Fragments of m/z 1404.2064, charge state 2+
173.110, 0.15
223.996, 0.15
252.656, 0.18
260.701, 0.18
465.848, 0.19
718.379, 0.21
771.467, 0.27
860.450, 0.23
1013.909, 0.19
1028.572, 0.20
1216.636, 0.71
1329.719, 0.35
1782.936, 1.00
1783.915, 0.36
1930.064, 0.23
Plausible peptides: {"VLLDNYC(cam)FPENLLGMQEAIQQAIK": "good"}
Formula: C125H199N31O38S2 | Calculated mass: 2806.4034 Da | Cleavages seen: 6 of 23 | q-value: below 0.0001 | Source protein: Retinol-binding protein 3 (RBP3, P10745) | Protein positions: 34-57 | Order taken from the database: V1-Y6, C7-F8, P9-L12, G14-M15, Q16-E17, A18-K24
Explained peaks:
718.38,b6
771.47,y7
1028.57,y9
1216.64,y11
1329.72,y12
1782.94,y16

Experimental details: The sample was prepared from Homo sapiens. Sample details: material: retinal pigment epithelium, organelle-enriched fraction; clinical group: early AMD (Minnesota Grading System stage 2). The digesting enzyme was trypsin. The instrument was Orbitrap Fusion Lumos.